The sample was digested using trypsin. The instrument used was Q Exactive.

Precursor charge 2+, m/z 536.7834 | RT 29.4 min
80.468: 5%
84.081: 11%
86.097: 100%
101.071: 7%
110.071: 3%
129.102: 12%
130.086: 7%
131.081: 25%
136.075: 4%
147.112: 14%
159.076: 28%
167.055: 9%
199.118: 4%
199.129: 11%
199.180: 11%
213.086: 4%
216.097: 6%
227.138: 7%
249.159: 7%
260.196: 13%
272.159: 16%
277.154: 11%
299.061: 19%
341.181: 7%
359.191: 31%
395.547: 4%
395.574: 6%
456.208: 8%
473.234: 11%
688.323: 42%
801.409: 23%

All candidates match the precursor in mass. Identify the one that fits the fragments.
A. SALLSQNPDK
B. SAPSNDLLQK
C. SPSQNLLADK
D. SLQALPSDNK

Best fit: A
Per candidate, the matched b and y ions number 7 for A, 2 for B, 1 for C and 1 for D.

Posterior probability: 0.99
Peaks accounted for: 147.11 = y1, 359.19 = y3, 473.23 = y4, 688.32 = y6, 801.41 = y7, 159.08 = b2, 272.16 = b3, 129.10 = y1-H2O, 130.09 = y1-NH3, 341.18 = y3-H2O, 456.21 = y4-NH3, 131.08 = a2, 213.09 = int PD, 216.10 = int SQ, 84.08 = immonium K-NH3, 86.10 = immonium L/I, 101.07 = immonium Q